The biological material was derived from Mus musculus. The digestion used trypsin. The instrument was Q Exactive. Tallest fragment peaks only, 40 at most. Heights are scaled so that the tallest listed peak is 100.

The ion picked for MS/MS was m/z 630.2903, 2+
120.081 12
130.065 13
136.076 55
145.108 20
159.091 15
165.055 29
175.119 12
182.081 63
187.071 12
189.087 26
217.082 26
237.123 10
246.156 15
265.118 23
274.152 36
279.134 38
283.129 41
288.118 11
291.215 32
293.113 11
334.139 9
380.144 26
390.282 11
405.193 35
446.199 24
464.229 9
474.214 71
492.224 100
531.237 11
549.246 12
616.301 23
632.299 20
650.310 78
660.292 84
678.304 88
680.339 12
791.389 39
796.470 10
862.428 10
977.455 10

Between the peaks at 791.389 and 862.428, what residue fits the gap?
Observed difference: 71.039. Matching residue: alanine (A). Residue mass: 71.037.

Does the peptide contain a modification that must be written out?
Yes. On the peptide: an iTRAQ 4-plex tag on the N-terminus.

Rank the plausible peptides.
(+144.10)-EMSWIADTY
Chance of being right: 99%

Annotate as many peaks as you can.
{"immonium Y": 136.076, "tag ion": 145.108, "immonium W": 159.091, "y1": 182.081, "internal-AD": 187.071, "internal-DT-CO": 189.087, "internal-DT": 217.082, "a1": 246.156, "y2-H2O": 265.118, "b1": 274.152, "y2": 283.129, "internal-ADT": 288.118, "y3-H2O": 380.144, "b2": 405.193, "a3": 464.229, "b3-H2O": 474.214, "b3": 492.224, "a4": 650.310, "b4-H2O": 660.292, "b4": 678.304, "b5": 791.389, "b6": 862.428, "b7": 977.455}